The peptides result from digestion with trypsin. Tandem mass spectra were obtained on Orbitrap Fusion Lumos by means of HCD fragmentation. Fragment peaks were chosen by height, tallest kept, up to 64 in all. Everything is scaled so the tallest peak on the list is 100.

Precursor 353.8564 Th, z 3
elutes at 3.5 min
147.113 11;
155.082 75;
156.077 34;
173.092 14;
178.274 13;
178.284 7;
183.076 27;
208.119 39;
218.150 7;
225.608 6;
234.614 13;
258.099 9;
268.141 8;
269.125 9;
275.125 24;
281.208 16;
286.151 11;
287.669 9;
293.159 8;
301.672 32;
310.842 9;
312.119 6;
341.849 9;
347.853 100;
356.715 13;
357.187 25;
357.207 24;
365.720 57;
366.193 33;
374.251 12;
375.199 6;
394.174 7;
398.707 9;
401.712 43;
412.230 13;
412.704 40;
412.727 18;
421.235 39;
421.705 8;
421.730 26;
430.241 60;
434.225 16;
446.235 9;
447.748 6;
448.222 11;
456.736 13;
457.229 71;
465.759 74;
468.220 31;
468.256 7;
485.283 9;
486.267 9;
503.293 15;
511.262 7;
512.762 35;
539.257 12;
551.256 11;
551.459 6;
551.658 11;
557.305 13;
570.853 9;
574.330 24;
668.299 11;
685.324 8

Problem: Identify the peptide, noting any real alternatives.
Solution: EAERAERAK 99%

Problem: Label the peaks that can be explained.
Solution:
147.113 → y1
173.092 → a2
183.076 → b2-H2O
218.150 → y2
234.614 → b4-H2O 2+
268.141 → internal-ER-H2O
286.151 → internal-ER
287.669 → y5 2+
310.842 → y8 3+
312.119 → b3-H2O
347.853 → prec-H2O 3+
356.715 → y6-H2O 2+
357.187 → internal-AER
357.207 → y6-NH3 2+
365.720 → y6 2+
374.251 → y3
412.704 → b7-H2O 2+
421.235 → y7-H2O 2+
421.705 → b7 2+
421.730 → y7-NH3 2+
430.241 → y7 2+
448.222 → b8-H2O 2+
457.229 → b8 2+
465.759 → y8 2+
468.220 → b4-H2O
485.283 → y4-H2O
486.267 → y4-NH3
503.293 → y4
539.257 → b5-H2O
557.305 → y5-NH3
574.330 → y5
668.299 → b6-H2O